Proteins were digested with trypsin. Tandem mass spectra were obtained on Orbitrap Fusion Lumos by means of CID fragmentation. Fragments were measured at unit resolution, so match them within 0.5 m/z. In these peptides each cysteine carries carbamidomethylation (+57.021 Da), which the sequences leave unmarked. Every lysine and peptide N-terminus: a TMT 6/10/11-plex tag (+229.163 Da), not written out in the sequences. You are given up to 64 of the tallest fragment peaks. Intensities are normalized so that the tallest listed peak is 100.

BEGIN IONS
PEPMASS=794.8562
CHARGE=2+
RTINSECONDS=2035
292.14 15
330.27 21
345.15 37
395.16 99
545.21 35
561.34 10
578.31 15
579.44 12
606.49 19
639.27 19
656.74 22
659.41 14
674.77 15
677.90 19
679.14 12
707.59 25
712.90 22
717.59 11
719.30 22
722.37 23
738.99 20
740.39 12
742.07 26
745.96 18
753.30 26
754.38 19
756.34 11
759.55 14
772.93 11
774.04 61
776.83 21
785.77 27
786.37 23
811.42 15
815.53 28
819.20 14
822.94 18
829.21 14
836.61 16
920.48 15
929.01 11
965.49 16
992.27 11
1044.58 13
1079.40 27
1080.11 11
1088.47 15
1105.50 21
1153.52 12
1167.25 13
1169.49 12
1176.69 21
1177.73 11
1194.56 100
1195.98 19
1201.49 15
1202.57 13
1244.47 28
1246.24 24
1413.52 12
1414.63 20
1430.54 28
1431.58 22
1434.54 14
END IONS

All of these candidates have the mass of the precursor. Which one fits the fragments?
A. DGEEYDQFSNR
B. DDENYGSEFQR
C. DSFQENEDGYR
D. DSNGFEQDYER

Answer: C (DSFQENEDGYR). b and y ions matched: 5 for A, 4 for B, 11 for C and 4 for D.

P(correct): 99%
Identified fragments: {"y3+": 395.16, "y5+": 639.27, "y6+": 753.30, "y10+": 1244.47, "b1+": 345.15, "b7+": 1079.40, "b8+": 1194.56, "b10+": 1414.63, "b3-H2O+": 561.34, "precursor-H2O++": 785.77}